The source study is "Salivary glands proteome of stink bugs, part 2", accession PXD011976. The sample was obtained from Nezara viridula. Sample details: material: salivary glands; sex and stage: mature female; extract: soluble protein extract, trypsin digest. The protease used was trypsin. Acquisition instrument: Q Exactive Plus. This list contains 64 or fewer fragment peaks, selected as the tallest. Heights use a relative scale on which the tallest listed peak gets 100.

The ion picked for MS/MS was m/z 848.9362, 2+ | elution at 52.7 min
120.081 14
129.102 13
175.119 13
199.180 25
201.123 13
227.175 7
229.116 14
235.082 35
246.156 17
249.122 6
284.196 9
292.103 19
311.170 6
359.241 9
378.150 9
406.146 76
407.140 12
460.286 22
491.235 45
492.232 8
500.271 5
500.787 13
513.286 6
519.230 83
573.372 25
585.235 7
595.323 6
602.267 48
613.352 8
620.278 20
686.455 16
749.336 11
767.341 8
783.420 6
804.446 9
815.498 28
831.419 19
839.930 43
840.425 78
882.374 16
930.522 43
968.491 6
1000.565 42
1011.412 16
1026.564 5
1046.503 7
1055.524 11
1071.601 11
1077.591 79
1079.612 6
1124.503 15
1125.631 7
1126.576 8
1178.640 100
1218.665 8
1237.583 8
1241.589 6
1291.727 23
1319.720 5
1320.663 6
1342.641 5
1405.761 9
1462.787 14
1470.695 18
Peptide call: IIGATDASGELMFLMK
Confidence: probable
Mods: none
Formula: C75H125N17O23S2
Calculated monoisotopic mass: 1695.8576 Da
Matched intensity: 18%
Cleavages seen: 6 of 15
Protein: Heterochromatin protein 1 (NEZAVI_LOCUS10595, A0A9P0MQV3)
Residues: 173-188
Protein's organism: Nezara viridula
Measured neutral mass: 1695.858 Da
Order not shown by the fragments: D6-A7, G9-K16
Peak assignments: Imm-F = 120.08 | y1-H2O = 129.10 | a2 = 199.18 | b2 = 227.18 | b3 = 284.20 | parent-H2O^2+ = 839.93 | parent-NH3^2+ = 840.43 | y8 = 968.49 | y9 = 1055.52 | y11 = 1241.59 | y12 = 1342.64 | y14 = 1470.70
Likely interfering peptide: VETGLLKPGMVVTFAPVNLTTEVK (3+, m/z 848.48): b2 = 229.12 | b5 = 500.27 | b6 = 613.35 | y7 = 804.45 | y9 = 1000.57 | b10 = 1026.56 | y10 = 1071.60 | b11 = 1125.63 | y11 = 1218.67 | y12 = 1319.72